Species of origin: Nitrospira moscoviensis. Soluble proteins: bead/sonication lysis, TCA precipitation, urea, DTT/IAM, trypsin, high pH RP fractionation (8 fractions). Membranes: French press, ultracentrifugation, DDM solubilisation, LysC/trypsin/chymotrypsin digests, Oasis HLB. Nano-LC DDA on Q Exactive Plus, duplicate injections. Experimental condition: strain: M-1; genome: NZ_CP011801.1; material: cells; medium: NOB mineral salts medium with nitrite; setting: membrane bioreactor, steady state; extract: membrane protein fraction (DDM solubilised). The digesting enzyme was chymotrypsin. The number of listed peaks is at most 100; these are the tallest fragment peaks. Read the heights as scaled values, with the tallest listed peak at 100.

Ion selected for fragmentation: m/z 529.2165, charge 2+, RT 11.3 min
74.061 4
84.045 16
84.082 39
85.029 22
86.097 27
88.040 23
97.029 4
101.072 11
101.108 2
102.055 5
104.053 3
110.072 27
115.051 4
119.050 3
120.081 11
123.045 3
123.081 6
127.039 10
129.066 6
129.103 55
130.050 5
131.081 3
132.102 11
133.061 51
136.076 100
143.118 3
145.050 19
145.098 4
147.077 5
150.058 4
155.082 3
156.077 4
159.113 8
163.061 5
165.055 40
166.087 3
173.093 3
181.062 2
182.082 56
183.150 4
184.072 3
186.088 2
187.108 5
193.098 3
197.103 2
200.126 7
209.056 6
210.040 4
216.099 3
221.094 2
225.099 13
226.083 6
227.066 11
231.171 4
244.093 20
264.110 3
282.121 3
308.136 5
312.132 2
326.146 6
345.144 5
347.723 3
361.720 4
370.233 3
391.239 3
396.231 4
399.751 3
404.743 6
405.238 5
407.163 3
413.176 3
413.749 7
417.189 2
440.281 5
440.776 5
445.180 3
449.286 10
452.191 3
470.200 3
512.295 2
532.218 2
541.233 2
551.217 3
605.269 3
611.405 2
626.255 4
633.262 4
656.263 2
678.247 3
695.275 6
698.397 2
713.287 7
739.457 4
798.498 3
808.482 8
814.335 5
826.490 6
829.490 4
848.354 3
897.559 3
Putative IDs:
* DQTSHSGYY (confidence 0.99)
Elemental formula: C45H60N12O18
Intensity explained: 38%
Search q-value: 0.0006
Peak annotations: y1+ 182.082, y5+ 626.255, y7+ 814.335, b2+ 244.093, b3+ 345.144, b6+ 656.263, b7+ 713.287, b2-H2O+ 226.083, b2-NH3+ 227.066, b5-H2O+ 551.217, b7-H2O+ 695.275, a1+ 88.040, a2+ 216.099, HSG-H2O internal 264.110, HSG internal 282.121, TSH-H2O internal 308.136, SHS internal 312.132, TSH internal 326.146, TSHS internal 413.176, HSGY internal 445.180, imm(T) 74.061, imm(Q-NH3) 84.045, imm(Q) 101.072, imm(H) 110.072, imm(Y) 136.076